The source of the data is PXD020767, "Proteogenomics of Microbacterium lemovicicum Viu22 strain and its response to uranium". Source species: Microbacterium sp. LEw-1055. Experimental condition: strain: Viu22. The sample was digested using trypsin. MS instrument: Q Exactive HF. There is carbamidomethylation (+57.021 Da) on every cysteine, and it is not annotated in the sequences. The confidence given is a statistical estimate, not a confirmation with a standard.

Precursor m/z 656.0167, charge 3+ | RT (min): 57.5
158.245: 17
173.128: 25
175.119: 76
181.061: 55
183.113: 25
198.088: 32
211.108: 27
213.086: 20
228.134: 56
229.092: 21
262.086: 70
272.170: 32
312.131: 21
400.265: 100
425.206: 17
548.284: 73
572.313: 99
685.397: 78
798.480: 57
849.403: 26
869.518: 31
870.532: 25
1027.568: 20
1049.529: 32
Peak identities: 175.119 -> y1, 272.170 -> y2, 400.265 -> y3, 572.313 -> y5, 685.397 -> y6, 798.480 -> y7, 869.518 -> y8, 228.134 -> b2, 211.108 -> b2-NH3, 213.086 -> internal PD, 229.092 -> internal NN
Suggested sequence: LNNTLNGPDSAALLGDKPR - strong
Modifications: none
Formula: C83H140N26O29
Error: +0.2 ppm
Backbone bonds with an ion: 8 of 18
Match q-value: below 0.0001
Observed mass: 1965.028 Da